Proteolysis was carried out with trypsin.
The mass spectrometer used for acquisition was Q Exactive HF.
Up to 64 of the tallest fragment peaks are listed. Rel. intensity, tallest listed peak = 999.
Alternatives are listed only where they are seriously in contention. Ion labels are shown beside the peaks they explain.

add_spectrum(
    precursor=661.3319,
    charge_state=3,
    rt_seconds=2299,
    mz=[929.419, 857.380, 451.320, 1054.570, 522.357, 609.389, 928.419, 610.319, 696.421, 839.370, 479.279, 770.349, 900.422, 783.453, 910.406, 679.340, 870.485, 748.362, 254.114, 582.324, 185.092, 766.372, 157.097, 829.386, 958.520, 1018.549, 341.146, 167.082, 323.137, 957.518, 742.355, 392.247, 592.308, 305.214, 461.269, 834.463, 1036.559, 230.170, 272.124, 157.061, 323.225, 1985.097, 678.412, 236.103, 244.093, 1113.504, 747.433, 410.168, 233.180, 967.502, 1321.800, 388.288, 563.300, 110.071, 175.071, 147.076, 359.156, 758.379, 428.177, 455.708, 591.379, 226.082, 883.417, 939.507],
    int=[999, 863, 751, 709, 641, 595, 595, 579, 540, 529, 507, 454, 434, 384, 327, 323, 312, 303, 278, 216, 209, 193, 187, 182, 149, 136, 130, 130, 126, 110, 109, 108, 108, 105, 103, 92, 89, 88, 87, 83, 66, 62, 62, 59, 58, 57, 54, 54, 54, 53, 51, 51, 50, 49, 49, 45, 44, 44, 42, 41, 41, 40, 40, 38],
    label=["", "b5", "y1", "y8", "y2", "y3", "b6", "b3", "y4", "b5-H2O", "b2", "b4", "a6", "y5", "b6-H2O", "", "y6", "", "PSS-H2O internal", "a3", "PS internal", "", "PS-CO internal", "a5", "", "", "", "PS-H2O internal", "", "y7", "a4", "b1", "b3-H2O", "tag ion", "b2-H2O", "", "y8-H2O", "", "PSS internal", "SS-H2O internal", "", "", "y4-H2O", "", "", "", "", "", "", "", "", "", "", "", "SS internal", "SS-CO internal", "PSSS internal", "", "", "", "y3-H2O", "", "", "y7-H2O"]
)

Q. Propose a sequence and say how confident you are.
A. [TMTpro]-SSMC[Carbamidomethyl]SAPSSSSSAK[TMTpro] (confidence 99%)

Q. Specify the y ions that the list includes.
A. y1, y2, y3, y4, y5, y6, y7 and y8.

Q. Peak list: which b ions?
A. b1, b2, b3, b4, b5 and b6.